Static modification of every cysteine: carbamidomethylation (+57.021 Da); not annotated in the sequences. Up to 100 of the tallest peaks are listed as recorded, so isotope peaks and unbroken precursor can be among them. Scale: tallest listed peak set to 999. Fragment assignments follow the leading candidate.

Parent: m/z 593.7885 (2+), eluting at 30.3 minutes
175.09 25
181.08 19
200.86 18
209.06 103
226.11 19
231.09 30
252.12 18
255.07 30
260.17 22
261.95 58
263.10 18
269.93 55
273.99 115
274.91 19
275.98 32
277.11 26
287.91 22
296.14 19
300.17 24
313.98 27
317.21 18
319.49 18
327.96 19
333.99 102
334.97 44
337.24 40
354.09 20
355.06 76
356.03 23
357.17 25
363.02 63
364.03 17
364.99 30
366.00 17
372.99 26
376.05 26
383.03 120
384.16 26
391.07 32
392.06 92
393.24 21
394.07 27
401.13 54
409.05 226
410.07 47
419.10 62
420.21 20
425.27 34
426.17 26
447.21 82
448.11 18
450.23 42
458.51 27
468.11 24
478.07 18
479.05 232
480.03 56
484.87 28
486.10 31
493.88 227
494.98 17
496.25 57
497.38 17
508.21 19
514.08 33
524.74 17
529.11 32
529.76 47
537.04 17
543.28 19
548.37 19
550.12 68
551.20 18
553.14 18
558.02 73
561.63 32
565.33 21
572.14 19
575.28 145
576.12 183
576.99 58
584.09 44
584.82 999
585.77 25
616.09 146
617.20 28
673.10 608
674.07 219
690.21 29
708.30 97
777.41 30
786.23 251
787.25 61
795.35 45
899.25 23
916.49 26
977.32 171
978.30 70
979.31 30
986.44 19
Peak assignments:
y1 +R	175.09
y3 +GC	392.06
y4 +S	479.05
y5 +H	616.09
y6 +G	673.10
y7 +L	786.23
y8 +L	899.25
y9++ +S	493.88
b3 +EAS	287.91
b4 +L	401.13
b5 +L	514.08
b7 +GH	708.30
b8 +S	795.35
b3-H2O	269.93
b4-H2O	383.03
b5-H2O	496.25
b7-H2O	690.21
a4	372.99
p-H2O++	584.82
b4-H2O isotope	384.16
y3 isotope	393.24
y4 isotope	480.03
b5-H2O isotope	497.38
y5 isotope	617.20
y6 isotope	674.07
y7 isotope	787.25
Suggested sequence: EASLLGHSGCR
ID confidence: 99%
Molecular formula: C47H79N17O17S
Explained intensity: 53%
Protein: Uncharacterized chaperone protein YegD (yegD, P36928)
Residues whose order the peaks leave open: E1-A2, G9-C10

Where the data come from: Species sampled: Escherichia coli. The sample was digested using trypsin. MS instrument: LTQ Orbitrap Elite | fragmentation: CID. Fragment m/z values are accurate only to about 0.5.